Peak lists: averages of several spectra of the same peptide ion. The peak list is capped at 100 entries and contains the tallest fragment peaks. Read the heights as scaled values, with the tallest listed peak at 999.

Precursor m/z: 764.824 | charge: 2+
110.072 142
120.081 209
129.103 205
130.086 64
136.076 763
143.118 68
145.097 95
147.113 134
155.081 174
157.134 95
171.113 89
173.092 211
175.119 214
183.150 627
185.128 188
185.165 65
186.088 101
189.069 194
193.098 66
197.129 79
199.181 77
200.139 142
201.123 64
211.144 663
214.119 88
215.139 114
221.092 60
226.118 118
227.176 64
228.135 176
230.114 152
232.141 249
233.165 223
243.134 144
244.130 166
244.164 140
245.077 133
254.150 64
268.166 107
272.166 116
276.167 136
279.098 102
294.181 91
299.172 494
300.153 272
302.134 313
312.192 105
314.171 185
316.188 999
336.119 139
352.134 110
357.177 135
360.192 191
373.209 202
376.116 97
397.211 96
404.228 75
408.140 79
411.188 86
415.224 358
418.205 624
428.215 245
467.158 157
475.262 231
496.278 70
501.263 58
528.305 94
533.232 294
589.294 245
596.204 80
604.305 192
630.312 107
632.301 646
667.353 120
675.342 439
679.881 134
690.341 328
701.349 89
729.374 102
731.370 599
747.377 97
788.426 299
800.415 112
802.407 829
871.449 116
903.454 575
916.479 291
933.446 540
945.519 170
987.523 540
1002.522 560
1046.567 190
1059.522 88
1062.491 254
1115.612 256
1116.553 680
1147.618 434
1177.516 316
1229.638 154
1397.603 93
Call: MGYDEMAVVDGEGR
Conf.: 0.99
Other contenders: none in contention
Modifications: none; Monoisotopic mass: 1527.6334 Da
Labelled peaks: Y immonium 136.08, y1 175.12, b2 189.07, y2 232.14, internal VVD 314.17, internal GYD 336.12, b3 352.13, internal DEM 376.12, internal YDE 408.14, y4 418.21, b4 467.16, y5 533.23, b5 596.20, y6 632.30, y7 731.37, y8 802.41, y9 933.45, y10 1062.49, y11 1177.52, y13 1397.60

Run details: Sample source (organism): Escherichia coli. Frag. method: HCD.